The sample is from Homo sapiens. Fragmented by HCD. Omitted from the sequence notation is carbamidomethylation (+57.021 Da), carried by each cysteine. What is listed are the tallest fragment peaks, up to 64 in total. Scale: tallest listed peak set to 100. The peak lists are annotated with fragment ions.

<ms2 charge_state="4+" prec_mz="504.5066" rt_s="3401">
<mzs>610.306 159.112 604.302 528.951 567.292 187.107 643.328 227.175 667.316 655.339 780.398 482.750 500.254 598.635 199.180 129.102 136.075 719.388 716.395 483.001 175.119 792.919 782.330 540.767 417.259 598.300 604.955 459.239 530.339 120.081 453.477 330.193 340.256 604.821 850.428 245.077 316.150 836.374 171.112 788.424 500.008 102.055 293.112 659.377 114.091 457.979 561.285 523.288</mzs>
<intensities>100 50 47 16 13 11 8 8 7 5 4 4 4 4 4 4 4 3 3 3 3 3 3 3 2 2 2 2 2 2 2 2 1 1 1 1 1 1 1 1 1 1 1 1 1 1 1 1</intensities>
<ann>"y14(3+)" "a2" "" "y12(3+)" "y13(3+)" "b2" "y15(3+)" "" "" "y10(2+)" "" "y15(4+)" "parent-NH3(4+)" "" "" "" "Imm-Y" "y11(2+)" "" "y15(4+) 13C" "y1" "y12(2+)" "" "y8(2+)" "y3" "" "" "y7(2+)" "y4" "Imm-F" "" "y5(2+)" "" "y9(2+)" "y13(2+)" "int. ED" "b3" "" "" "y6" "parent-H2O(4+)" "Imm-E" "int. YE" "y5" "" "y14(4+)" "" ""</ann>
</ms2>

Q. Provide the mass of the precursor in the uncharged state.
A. 2013.997 Da, where the mass equals 4 times (m/z − 1.00728).

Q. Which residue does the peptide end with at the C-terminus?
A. R (arginine).

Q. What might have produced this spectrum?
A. SVEDFKTKYEEEINKR
Probability: 99%
Competing matches: nothing close